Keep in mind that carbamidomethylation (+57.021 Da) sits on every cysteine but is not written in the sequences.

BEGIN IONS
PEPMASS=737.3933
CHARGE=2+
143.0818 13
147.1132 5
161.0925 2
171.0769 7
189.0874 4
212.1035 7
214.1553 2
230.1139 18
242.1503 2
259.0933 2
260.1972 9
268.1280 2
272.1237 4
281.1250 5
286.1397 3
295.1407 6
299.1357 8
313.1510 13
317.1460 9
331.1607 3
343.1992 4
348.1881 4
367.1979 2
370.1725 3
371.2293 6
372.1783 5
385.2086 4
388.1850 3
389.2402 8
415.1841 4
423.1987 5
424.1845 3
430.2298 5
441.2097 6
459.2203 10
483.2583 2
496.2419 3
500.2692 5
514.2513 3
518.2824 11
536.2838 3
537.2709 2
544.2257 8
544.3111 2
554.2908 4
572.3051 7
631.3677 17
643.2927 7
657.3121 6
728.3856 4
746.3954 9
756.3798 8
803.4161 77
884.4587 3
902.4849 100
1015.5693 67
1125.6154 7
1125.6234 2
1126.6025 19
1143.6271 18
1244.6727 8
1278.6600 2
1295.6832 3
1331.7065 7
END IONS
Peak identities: [(147.1132, "y1"), (260.1972, "y2"), (389.2402, "y3"), (518.2824, "y4"), (631.3677, "y5"), (746.3954, "y6"), (803.4161, "y7"), (902.4849, "y8"), (1015.5693, "y9"), (1143.6271, "y10"), (1244.6727, "y11"), (1331.7065, "y12"), (143.0818, "b2"), (230.1139, "b3"), (331.1607, "b4"), (459.2203, "b5"), (572.3051, "b6"), (371.2293, "y3-H2O"), (500.2692, "y4-H2O"), (1125.6154, "y10-H2O"), (1126.6025, "y10-NH3"), (212.1035, "b3-H2O"), (313.1510, "b4-H2O"), (441.2097, "b5-H2O"), (554.2908, "b6-H2O"), (544.3111, "a6"), (161.0925, "int(ST-CO)"), (171.0769, "int(ST-H2O)"), (189.0874, "int(ST)"), (214.1553, "int(QI-CO)"), (242.1503, "int(QI)"), (259.0933, "int(EE)"), (272.1237, "int(VGD)"), (286.1397, "int(GDI)"), (299.1357, "int(STQ-H2O)"), (317.1460, "int(STQ)"), (343.1992, "int(TQI)"), (372.1783, "int(IEE)"), (385.2086, "int(IVGD)"), (388.1850, "int(ASTQ)"), (415.1841, "int(GDIE)"), (430.2298, "int(STQI)")]
Proposed peptide: AASTQIVGDIEELK
Reliability: 99%
Alternative assignments: n/a
Mods: none
Calculated mass: 1472.7722 Da
Precursor mass error: -0.1 ppm
Intensity explained: 86%
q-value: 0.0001
Protein: Apoptosis-inducing factor 3-like isoform X1 (LOC113503050, A0A7E5WIY0)
Residues: 539-552
Protein's organism: Trichoplusia ni
Neutral mass: 1472.772 Da
Order taken from the database: none

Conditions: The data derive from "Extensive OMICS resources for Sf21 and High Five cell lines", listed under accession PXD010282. Species listed for the study: Spodoptera frugiperda and Trichoplusia ni. The proteins underwent trypsin digestion. Fragment m/z values are singly charged equivalents where a charge could be assigned, and as recorded otherwise.